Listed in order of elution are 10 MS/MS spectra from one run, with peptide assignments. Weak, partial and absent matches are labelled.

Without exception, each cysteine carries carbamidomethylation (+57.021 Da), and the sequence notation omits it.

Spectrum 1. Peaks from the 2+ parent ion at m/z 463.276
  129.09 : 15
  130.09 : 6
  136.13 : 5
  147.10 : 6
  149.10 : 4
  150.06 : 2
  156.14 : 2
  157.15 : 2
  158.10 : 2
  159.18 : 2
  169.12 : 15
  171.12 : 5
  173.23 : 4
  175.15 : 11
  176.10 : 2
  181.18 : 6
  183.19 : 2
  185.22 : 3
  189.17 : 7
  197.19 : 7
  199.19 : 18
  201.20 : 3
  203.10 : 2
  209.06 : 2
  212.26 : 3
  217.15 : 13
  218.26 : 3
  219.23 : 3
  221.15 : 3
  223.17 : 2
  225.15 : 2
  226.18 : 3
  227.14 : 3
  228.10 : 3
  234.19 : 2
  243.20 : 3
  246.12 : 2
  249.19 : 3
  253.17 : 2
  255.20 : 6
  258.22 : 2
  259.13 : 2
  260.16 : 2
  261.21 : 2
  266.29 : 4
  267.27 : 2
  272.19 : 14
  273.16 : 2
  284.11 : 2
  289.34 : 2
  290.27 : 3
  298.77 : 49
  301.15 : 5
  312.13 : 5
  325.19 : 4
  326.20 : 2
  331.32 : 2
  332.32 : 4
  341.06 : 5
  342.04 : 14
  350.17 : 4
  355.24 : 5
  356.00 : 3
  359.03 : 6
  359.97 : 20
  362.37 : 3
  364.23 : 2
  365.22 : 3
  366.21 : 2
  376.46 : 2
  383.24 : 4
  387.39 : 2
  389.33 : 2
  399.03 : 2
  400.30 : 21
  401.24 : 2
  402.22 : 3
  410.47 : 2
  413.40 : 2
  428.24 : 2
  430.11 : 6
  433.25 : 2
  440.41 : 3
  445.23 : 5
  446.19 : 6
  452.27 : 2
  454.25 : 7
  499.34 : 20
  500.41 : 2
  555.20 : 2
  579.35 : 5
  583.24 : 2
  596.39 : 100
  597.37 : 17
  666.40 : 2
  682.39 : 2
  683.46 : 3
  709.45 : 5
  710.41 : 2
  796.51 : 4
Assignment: ESLPVKPR, almost certain, 99%
Formula: C41H72N12O12
Neutral mass: 924.537 Da
Residues the ladder does not order: none
Ions assigned:
y1-H2O: 157.15
y1: 175.15
a2: 189.17
b2-H2O: 199.19
b2: 217.15
y2-NH3: 255.20
y2: 272.19
y5++: 298.77
b3-H2O: 312.13
y3-NH3: 383.24
y3: 400.30
y3 isotope: 401.24
y4: 499.34
y4 isotope: 500.41
y5-NH3: 579.35
y5: 596.39
y5 isotope: 597.37
y6: 709.45
y6 isotope: 710.41
y7: 796.51

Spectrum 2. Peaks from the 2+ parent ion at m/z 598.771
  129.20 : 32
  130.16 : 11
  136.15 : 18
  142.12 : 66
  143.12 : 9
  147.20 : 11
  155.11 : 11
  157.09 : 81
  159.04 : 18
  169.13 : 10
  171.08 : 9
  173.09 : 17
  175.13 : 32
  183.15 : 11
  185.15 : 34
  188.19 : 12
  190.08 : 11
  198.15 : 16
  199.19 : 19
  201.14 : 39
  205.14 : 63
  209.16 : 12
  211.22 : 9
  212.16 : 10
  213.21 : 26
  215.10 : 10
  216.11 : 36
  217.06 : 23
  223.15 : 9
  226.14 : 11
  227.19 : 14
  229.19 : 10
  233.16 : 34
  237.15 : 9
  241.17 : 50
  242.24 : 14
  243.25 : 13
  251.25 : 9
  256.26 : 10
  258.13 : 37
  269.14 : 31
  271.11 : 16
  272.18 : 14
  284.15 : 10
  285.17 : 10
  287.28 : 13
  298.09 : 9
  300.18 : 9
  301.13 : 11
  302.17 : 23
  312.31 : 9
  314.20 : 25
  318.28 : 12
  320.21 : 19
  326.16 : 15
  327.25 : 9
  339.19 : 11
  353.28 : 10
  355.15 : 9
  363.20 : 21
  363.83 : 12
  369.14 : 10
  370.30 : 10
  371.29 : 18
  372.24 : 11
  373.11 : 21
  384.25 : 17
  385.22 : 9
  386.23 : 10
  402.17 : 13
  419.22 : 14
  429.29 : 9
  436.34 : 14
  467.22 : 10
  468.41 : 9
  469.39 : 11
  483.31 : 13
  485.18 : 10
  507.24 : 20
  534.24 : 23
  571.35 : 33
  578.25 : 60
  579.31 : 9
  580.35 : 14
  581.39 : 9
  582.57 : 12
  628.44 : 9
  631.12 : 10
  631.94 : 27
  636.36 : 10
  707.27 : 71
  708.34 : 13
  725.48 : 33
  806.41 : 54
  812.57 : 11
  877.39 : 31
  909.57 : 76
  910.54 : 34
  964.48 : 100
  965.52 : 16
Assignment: TMSAVEAATCR, almost certain, 99%
Formula: C46H81N15O18S2
Neutral mass: 1195.527 Da
Residues the ladder does not order: T1-M2, T9-C10
Ions assigned:
y1-H2O: 157.09
y1: 175.13
a2: 205.14
b2-H2O: 215.10
b2: 233.16
b3-H2O: 302.17
b3: 320.21
a4: 363.20
b4-H2O: 373.11
y3-NH3: 419.22
y3: 436.34
y4: 507.24
y5: 578.25
y5 isotope: 579.31
y6: 707.27
y6 isotope: 708.34
y7: 806.41
y8: 877.39
y9: 964.48
y9 isotope: 965.52

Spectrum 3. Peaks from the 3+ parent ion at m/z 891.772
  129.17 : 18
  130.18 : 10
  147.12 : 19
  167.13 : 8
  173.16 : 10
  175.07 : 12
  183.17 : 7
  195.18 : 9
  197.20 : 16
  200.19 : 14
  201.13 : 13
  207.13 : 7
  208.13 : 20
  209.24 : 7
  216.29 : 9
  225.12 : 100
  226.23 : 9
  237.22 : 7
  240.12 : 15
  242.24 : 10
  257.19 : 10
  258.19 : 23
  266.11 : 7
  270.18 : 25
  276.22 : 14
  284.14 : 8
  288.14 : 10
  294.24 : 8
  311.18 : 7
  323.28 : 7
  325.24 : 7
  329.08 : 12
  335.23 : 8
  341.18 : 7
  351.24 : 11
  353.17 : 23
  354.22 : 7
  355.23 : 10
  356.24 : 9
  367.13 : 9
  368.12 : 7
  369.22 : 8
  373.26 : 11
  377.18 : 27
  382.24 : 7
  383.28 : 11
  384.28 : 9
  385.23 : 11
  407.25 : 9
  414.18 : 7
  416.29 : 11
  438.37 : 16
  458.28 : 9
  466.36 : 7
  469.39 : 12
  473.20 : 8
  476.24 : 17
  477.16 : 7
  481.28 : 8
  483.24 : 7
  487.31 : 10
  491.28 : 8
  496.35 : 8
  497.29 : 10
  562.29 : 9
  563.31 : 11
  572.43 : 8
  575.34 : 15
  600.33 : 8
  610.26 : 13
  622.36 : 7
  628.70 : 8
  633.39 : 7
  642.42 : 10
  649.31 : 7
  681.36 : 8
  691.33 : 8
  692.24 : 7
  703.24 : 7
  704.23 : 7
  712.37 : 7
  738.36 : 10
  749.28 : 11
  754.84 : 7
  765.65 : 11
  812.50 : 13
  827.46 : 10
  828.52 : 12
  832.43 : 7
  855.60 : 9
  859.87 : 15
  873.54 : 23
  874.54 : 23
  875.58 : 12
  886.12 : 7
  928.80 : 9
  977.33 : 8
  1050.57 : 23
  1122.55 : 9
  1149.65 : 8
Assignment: SHQGAEQQQQQHHVFISQVVTEK, almost certain, 99%
Formula: C114H177N37O38
Neutral mass: 2672.294 Da
Residues the ladder does not order: S1-H2, G4-A5, F15-Q18
Ions assigned:
y1: 147.12
b2-H2O: 207.13
b2: 225.12
y2-H2O: 258.19
y2: 276.22
y5++: 288.14
a3: 325.24
b3: 353.17
b3 isotope: 354.22
y3: 377.18
y4-H2O: 458.28
y4: 476.24
b5: 481.28
y5: 575.34
b6: 610.26
y12++: 712.37
b7: 738.36
b14++: 812.50
y9: 1050.57
b10: 1122.55
y10: 1149.65

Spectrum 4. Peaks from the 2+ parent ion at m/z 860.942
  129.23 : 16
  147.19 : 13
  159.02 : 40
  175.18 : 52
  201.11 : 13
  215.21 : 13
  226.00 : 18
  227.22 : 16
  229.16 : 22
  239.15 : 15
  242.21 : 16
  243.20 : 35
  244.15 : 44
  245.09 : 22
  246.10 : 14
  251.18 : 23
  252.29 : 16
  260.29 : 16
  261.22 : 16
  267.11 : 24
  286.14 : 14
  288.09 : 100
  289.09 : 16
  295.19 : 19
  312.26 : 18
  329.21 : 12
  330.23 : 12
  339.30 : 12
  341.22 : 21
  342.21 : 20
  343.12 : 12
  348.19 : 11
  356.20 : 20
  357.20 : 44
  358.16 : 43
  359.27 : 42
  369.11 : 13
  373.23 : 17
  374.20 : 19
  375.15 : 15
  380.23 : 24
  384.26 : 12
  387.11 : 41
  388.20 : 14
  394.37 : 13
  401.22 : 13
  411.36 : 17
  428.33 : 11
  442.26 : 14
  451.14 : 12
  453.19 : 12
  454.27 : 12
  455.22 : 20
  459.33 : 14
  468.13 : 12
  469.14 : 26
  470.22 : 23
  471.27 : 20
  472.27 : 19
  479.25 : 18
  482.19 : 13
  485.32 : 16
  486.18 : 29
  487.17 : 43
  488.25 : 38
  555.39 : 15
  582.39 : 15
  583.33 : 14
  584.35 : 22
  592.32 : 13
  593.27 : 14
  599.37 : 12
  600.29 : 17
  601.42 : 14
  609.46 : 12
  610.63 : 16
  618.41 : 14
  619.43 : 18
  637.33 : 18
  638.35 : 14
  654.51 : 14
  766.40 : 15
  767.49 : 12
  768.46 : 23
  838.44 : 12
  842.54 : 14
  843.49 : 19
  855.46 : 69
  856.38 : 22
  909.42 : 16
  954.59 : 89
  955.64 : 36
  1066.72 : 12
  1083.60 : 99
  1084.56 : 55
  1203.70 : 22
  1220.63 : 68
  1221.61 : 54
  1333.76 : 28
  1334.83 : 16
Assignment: TGEVLHEVSNGSVVHR selected as M+1, almost certain, 99%
Formula: C72H118N24O25
Neutral mass: 1719.869 Da (M+1 peak)
Residues the ladder does not order: T1-G2, G11-V13
Ions assigned:
b2: 159.02
y1: 175.18
b3: 288.09
y2-NH3: 295.19
y2: 312.26
b4-H2O: 369.11
b4: 387.11
b4 isotope: 388.20
y3: 411.36
y8++: 428.33
a6: 609.46
b6-H2O: 619.43
b6: 637.33
y6: 654.51
b7: 766.40
y7: 768.46
y8-NH3: 838.44
y8: 855.46
y8 isotope: 856.38
y9: 954.59
y9 isotope: 955.64
y10: 1083.60
y10 isotope: 1084.56
y11: 1220.63
y11 isotope: 1221.61
y12: 1333.76
y12 isotope: 1334.83

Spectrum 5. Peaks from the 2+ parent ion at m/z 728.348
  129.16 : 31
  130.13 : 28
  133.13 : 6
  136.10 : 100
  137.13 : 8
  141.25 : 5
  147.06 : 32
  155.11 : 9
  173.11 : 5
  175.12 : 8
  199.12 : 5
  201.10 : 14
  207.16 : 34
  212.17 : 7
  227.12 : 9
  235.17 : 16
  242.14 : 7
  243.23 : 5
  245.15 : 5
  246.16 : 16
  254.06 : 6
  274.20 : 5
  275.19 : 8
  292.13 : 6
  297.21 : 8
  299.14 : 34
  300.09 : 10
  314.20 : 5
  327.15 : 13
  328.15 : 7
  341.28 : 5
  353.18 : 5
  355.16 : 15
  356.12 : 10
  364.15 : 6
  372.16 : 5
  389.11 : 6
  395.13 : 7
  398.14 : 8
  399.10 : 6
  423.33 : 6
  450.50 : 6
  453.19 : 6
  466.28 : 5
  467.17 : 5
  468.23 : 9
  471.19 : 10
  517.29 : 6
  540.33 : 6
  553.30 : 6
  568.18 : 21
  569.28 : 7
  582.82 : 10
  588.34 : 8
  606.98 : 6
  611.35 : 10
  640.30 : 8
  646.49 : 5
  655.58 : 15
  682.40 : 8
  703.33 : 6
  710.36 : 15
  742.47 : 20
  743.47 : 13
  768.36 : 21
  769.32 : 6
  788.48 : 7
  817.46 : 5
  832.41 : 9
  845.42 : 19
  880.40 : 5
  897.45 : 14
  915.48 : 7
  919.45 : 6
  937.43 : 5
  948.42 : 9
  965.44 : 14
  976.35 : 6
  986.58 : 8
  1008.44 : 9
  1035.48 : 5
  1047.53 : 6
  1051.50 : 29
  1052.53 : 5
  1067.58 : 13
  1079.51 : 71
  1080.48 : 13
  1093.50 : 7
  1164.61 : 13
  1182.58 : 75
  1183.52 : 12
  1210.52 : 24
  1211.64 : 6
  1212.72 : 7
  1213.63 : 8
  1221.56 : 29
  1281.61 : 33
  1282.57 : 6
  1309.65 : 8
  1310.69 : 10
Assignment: AYGPGIEPTGNMVK with a sodium ion in place of a proton (+21.982 Da) (unlocalised), highly likely, 90%
Neutral mass: 1454.681 Da
Ions assigned:
y1-H2O: 129.16
Y immonium: 136.10
y1: 147.06
a2: 207.16
b2: 235.17
y2: 246.16
b3-H2O: 274.20
b3: 292.13
b4: 389.11
y11++: 582.82
y12++: 611.35
b7: 710.36
y8: 897.45
a10: 937.43
b10: 965.44
a11: 1051.50
y10: 1067.58
b11: 1079.51
b11 isotope: 1080.48
y11: 1164.61
a12: 1182.58
b12: 1210.52
b12 isotope: 1211.64
y12: 1221.56
a13: 1281.61
b13: 1309.65

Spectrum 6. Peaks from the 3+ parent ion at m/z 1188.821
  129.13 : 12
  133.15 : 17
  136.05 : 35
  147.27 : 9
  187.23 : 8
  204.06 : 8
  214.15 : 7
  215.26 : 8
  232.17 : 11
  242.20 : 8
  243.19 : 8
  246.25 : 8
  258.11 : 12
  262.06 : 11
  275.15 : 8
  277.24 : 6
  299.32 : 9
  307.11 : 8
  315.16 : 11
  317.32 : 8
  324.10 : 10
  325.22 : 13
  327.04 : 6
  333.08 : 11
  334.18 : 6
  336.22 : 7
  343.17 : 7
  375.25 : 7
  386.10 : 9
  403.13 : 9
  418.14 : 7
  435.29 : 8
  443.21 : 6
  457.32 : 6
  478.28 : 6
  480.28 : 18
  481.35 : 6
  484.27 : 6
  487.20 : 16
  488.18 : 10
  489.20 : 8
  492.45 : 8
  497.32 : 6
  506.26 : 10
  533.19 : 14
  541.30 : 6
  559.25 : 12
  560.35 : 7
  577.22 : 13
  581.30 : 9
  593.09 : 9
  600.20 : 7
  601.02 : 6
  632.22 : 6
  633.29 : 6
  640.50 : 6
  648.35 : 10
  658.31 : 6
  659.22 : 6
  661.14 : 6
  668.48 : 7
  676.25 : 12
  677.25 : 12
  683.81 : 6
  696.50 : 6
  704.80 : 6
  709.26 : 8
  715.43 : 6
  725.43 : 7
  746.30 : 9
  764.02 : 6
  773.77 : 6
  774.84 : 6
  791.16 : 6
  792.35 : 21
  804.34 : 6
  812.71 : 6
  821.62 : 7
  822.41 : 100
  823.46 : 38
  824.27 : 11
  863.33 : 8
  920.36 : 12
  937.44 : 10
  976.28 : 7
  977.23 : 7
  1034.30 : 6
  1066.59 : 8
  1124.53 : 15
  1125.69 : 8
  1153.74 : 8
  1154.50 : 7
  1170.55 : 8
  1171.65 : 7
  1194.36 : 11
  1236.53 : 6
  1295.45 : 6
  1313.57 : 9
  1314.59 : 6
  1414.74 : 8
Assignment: LTCNKPCCDSGDAIYYCATCSEDPGSTYAVK selected as M+1, almost certain, 99%
Formula: C146H223N39O55S5
Neutral mass: 3563.441 Da (M+1 peak)
Residues the ladder does not order: L1-T2, N4-S10, G11-D12, A13-A18, S21-E22
Ions assigned:
y1-H2O: 129.13
Y immonium: 136.05
y1: 147.27
a2: 187.23
b2: 215.26
y2: 246.25
y3-H2O: 299.32
y3: 317.32
b3: 375.25
y4: 480.28
y4 isotope: 481.35
y11++: 577.22
y5: 581.30
y6: 668.48
b12++: 704.80
y7: 725.43
y8: 822.41
y9-NH3: 920.36
y9: 937.44
b10: 1236.53
y12: 1313.57
y12 isotope: 1314.59
y13: 1414.74

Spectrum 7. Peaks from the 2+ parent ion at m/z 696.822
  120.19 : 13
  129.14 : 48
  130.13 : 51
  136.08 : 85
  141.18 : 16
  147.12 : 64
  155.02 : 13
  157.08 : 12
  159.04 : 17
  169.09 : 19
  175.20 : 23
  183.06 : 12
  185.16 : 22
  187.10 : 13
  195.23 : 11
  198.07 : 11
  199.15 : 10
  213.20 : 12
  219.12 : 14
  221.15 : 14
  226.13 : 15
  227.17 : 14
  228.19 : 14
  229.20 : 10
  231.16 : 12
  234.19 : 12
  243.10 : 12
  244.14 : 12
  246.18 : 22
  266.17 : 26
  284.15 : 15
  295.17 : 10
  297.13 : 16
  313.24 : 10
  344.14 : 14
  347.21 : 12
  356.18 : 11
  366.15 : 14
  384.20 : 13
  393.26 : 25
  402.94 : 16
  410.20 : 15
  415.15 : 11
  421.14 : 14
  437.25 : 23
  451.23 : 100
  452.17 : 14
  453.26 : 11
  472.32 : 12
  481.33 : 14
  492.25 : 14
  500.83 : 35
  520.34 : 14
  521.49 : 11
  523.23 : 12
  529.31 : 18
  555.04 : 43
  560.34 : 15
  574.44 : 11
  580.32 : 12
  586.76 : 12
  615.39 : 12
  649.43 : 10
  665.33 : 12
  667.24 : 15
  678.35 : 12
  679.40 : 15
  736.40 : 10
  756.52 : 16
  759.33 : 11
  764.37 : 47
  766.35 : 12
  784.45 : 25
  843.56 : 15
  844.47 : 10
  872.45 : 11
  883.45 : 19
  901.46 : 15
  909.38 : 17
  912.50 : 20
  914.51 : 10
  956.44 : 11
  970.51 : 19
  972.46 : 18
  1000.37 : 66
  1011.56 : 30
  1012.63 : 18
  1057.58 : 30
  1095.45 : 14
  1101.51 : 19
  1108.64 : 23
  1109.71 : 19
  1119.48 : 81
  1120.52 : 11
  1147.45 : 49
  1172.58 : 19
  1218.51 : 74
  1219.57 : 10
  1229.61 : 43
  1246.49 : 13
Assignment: YGDSGEQIAGFVK, carrying a sodium ion in place of a proton (+21.982 Da) at an undetermined site, highly likely, 90%
Neutral mass: 1391.629 Da
Ions assigned:
F immonium: 120.19
y1-H2O: 129.14
y1-NH3: 130.13
y1: 147.12
b2: 221.15
y2: 246.18
y3: 393.26
y10++: 529.31
y11++: 586.76
y12++: 615.39
b7: 759.33
y9: 970.51
b10: 1000.37
y10: 1057.58
b11: 1147.45
y11: 1172.58
y12: 1229.61
b12: 1246.49

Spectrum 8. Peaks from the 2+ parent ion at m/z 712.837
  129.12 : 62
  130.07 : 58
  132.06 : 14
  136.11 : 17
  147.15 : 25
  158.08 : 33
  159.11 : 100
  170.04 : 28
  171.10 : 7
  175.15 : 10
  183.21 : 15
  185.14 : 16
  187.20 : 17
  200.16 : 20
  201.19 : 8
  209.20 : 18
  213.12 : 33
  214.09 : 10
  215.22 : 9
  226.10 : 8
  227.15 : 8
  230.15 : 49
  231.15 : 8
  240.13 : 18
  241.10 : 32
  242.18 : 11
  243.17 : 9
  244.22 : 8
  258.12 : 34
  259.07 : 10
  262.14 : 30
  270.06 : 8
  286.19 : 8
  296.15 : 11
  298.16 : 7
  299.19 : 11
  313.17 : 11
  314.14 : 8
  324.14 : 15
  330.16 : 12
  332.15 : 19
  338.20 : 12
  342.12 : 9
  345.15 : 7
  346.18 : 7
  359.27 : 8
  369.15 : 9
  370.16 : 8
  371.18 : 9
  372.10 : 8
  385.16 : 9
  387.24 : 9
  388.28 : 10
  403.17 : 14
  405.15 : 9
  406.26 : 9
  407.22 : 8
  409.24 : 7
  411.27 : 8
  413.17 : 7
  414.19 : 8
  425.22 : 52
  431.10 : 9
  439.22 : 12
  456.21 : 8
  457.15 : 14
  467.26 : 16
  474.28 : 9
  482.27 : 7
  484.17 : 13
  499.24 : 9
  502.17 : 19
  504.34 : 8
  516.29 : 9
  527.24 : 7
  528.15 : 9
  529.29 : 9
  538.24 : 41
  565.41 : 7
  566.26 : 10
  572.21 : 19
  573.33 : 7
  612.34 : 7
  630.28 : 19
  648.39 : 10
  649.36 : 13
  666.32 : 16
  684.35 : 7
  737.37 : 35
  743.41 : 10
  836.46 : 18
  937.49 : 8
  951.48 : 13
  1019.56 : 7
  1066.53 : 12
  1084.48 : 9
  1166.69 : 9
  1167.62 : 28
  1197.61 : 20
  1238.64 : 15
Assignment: WATDDVAQIYDK, almost certain, 99%
Formula: C64H93N15O22
Neutral mass: 1423.659 Da
Residues the ladder does not order: none
Ions assigned:
y1-H2O: 129.12
Y immonium: 136.11
y1: 147.15
a2: 230.15
b2-H2O: 240.13
b2: 258.12
y2: 262.14
b3: 359.27
y6++: 369.15
y3: 425.22
b4-H2O: 456.21
b4: 474.28
y4: 538.24
y5-NH3: 649.36
y5: 666.32
y6: 737.37
y7: 836.46
y8: 951.48
y9: 1066.53
y10: 1167.62
y11: 1238.64

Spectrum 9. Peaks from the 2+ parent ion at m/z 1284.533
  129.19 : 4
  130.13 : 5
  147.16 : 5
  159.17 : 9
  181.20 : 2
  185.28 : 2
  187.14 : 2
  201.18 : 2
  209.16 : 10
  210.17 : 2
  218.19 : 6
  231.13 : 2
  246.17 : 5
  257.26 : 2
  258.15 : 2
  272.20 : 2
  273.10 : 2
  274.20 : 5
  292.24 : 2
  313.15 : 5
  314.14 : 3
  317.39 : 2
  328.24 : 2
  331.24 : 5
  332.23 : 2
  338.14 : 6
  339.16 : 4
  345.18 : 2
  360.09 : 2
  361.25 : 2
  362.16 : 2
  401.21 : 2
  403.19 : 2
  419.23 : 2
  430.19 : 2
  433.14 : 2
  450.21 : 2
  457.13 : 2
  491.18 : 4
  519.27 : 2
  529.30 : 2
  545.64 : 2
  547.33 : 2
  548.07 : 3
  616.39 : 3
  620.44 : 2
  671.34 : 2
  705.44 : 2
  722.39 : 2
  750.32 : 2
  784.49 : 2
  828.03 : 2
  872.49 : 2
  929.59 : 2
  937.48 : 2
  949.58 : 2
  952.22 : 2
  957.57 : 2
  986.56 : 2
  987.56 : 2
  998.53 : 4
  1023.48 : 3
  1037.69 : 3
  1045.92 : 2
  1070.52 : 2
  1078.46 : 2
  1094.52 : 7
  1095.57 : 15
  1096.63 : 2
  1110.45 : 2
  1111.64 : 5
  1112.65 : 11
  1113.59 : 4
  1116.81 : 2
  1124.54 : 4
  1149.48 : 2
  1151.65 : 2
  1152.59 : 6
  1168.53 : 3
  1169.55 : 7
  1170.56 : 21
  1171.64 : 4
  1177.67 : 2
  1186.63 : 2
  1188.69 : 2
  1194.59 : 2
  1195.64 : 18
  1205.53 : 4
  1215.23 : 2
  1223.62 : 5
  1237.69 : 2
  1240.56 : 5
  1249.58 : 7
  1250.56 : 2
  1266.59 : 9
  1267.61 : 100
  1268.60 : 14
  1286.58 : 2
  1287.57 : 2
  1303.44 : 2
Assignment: WSGFSGGAIECETAENTEECIAK with a sodium ion in place of a proton (+21.982 Da); the site is not settled, about even, 40%; alternatively something unlisted, about even, 60%
Neutral mass: 2567.051 Da
Ions assigned:
y1-H2O: 129.19
y1-NH3: 130.13
y1: 147.16
y2-NH3: 201.18
y2: 218.19
a2: 246.17
b2: 274.20
b3-H2O: 313.15
a4: 450.21
y4: 491.18
a8: 722.39
b8: 750.32
y8: 986.56
a11: 1124.54
b11: 1152.59
y10-H2O: 1168.53
y10-NH3: 1169.55
y10: 1186.63
y11: 1287.57

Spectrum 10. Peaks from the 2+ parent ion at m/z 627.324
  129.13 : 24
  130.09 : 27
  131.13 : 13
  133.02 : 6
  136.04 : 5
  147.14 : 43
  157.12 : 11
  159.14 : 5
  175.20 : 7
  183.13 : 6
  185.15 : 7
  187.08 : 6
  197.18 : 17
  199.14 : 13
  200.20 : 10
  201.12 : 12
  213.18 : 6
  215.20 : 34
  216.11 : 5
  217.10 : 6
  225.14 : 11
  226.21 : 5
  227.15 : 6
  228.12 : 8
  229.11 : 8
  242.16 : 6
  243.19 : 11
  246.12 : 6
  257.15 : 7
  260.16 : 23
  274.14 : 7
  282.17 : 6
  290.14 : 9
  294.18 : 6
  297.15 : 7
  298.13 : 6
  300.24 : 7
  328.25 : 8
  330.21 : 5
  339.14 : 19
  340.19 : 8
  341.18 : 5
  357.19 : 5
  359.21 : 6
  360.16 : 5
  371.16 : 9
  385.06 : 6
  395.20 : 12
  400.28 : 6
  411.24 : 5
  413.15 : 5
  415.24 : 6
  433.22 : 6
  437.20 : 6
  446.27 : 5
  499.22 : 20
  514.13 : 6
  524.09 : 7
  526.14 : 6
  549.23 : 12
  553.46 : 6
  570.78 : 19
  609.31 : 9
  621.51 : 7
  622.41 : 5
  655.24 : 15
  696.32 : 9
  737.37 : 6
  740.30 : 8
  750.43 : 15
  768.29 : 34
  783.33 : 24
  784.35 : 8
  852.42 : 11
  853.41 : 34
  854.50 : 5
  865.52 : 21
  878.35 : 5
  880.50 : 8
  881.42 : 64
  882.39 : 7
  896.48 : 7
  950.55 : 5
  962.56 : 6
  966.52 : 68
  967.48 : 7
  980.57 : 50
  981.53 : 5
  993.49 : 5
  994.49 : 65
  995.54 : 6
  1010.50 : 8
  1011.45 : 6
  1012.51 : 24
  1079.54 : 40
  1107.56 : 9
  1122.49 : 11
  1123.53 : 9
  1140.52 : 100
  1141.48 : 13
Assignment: ICDDELILIK plus a sodium ion in place of a proton (+21.982 Da), site not determined, highly likely, 90%
Neutral mass: 1252.633 Da
Ions assigned:
y1-H2O: 129.13
y1-NH3: 130.09
y1: 147.14
y2-NH3: 243.19
a2: 246.12
y2: 260.16
b2: 274.14
y5++: 300.24
b3-H2O: 371.16
y9++: 570.78
b5: 655.24
a6: 740.30
y6: 750.43
b6: 768.29
y7: 865.52
b7: 881.42
b7 isotope: 882.39
y8-H2O: 962.56
y8: 980.57
y8 isotope: 981.53
b8: 994.49
b8 isotope: 995.54
b9: 1107.56
y9-H2O: 1122.49
y9: 1140.52
y9 isotope: 1141.48

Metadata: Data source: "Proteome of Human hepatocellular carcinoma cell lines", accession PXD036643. Organism(s): Homo sapiens. Experimental condition: run type: fraction series; strain: HCCLM3; material: cultured cells; health: hepatocellular carcinoma; medium: DMEM with 10% fetal bovine serum; extract: whole-cell lysate tryptic peptides, high-pH reversed-phase fractionated; fraction: 3. Protein digestion was performed with trypsin. Fragmentation was carried out by HCD, with Q Exactive HF as the instrument. Fragment m/z values are accurate only to about 0.5.